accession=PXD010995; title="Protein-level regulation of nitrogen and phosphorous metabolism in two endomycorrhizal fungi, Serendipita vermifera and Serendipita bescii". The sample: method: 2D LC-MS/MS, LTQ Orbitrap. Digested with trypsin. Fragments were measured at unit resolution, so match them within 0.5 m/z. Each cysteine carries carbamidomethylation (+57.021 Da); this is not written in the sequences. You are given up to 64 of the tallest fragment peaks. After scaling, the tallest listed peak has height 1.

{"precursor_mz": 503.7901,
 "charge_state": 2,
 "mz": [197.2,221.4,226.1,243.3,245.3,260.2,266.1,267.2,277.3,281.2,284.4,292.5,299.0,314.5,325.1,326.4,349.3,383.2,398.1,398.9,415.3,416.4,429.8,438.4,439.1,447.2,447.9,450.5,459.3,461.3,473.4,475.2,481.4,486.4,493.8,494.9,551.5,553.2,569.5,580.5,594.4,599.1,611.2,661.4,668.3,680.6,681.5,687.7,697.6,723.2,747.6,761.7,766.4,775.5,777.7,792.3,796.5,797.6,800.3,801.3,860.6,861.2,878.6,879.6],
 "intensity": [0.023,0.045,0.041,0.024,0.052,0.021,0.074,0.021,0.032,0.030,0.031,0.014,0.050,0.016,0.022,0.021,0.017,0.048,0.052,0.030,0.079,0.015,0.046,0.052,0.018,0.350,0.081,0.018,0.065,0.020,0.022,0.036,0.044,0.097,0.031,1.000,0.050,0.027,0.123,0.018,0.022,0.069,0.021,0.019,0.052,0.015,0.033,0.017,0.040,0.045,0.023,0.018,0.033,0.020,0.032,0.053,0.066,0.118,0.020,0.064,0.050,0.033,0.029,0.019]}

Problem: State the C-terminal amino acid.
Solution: The residue is lysine (K).

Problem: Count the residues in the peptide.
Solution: Length: 9 residues.

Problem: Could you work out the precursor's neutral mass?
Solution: Computed: 1005.566 Da. Method: (m/z − 1.00728) × 2.

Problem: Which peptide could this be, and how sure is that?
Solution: IPVQGVEHK
Assignment confidence: almost certain

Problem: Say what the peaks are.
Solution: precursor-H2O++ (494.9), y8++ (447.2), y5 (569.5), y7 (796.5), b4 (438.4), b8 (860.6), y6 (697.6), y2 (284.4), b6 (594.4)

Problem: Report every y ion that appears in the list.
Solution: y2, y5, y6, y7 and y8.

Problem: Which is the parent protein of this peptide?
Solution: Uricase (M408DRAFT_16953, A0A0C2WIQ2), residues 116 to 124.